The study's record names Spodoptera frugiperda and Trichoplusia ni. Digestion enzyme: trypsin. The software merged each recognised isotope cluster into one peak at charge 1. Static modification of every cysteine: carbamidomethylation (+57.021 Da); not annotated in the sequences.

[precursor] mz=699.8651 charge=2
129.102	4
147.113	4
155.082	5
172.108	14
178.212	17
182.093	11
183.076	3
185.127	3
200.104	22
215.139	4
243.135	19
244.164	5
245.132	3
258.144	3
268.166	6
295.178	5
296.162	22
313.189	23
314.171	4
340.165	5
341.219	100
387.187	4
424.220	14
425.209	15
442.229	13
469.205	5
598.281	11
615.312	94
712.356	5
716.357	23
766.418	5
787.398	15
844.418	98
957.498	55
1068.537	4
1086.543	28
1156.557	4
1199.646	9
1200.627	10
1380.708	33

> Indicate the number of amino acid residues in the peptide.
Peptide length = 13 residues.

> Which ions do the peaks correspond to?
  844.418 y8
  615.312 y5
  957.498 y9
  1086.543 y10
  716.357 y6
  313.189 b3
  200.104 b2
  296.162 b3-NH3
  243.135 int LE
  787.398 y7
  425.209 b4-NH3
  424.220 b4-H2O
  172.108 a2
  442.229 b4
  598.281 y5-NH3
  182.093 b2-H2O
  1199.646 y11
  295.178 b3-H2O
  340.165 int PNQ
  766.418 b8-H2O
  469.205 int PNQE
  387.187 y3-NH3
  129.102 y1-H2O
  147.113 y1
  215.139 int LE-CO
  314.171 int ALE
  1068.537 y10-H2O
  185.127 int AL
  183.076 b2-NH3
  258.144 y2-H2O

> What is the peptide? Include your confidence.
QALELGATPNQEK
Estimated confidence: 99%

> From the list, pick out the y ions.
y1, y5, y6, y7, y8, y9, y10 and y11.

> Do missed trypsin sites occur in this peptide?
There are none.